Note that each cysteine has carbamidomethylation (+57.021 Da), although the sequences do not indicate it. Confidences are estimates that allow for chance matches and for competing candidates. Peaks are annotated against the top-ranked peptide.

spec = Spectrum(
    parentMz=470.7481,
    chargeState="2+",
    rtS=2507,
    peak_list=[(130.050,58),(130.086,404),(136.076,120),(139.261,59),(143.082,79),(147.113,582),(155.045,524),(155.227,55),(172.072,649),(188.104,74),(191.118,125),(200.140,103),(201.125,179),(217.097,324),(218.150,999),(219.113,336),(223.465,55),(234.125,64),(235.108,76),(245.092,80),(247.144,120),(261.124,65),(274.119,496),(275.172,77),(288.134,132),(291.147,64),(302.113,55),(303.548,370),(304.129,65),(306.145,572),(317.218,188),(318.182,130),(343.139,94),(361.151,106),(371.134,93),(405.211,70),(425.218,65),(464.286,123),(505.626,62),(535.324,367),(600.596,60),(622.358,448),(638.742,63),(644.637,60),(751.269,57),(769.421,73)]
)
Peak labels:
- y1 +K, 147.11
- y2 +A, 218.15
- y3 +V, 317.22
- y4 +F, 464.29
- y5 +A, 535.32
- y6 +S, 622.36
- y7 +F, 769.42
- b2 +GN, 172.07
- y1-NH3, 130.09
- y2-H2O, 200.14
- y2-NH3, 201.13
- b2-NH3, 155.05
- b3-NH3, 302.11
- a3, 291.15
- int. AF-CO, 191.12
- int. FS-H2O, 217.10
- int. AF, 219.11
- int. FS, 235.11
- int. FV, 247.14
- int. FSA-H2O, 288.13
- int. FSA, 306.15
- int. AFV, 318.18
- int. SAFV, 405.21
Likeliest peptide: GNFSAFVAK
Posterior probability: 0.99
Modified residues: none
Formula: C44H65N11O12
Monoisotopic mass: 939.4814 Da
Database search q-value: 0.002
From protein: Albumin (ALB, P35747)
Protein's organism: Equus caballus
Precursor neutral mass: 939.482 Da
Order not shown by the fragments: G1-N2

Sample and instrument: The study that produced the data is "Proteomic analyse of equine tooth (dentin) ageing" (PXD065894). organism=Equus caballus. Recorded for this sample: material: dentin. The proteins were cleaved with trypsin. Source instrument: Q Exactive HF.